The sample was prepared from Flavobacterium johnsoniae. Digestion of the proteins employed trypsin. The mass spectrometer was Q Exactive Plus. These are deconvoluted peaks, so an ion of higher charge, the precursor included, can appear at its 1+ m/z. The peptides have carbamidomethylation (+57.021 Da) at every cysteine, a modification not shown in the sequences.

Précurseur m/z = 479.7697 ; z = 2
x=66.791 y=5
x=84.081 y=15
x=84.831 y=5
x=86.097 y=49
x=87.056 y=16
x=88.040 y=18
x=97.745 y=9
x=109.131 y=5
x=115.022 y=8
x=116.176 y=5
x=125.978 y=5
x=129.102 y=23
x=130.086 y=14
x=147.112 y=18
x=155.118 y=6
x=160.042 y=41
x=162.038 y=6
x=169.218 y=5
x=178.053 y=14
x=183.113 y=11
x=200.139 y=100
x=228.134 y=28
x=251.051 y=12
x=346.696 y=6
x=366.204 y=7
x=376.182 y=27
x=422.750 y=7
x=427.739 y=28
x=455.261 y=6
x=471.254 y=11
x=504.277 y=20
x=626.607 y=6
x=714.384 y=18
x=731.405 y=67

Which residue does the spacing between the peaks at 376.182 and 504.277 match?
With a residue mass of 128.095, lysine (K) matches the gap of 128.095.

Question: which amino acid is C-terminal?
Lysine (K).

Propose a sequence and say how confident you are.
NLNLKGGDK (confidence 99%)

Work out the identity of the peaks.
* 84.08 = K-17 immonium
* 86.10 = L/I immonium
* 87.06 = a1
* 88.04 = D immonium
* 129.10 = y1-18
* 130.09 = y1-17
* 147.11 = y1
* 200.14 = a2
* 228.13 = b2
* 366.20 = y7^2
* 376.18 = y4
* 422.75 = y8^2
* 455.26 = b4
* 471.25 = parent-17^2
* 504.28 = y5
* 714.38 = y7-17
* 731.41 = y7

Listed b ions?
b2 and b4.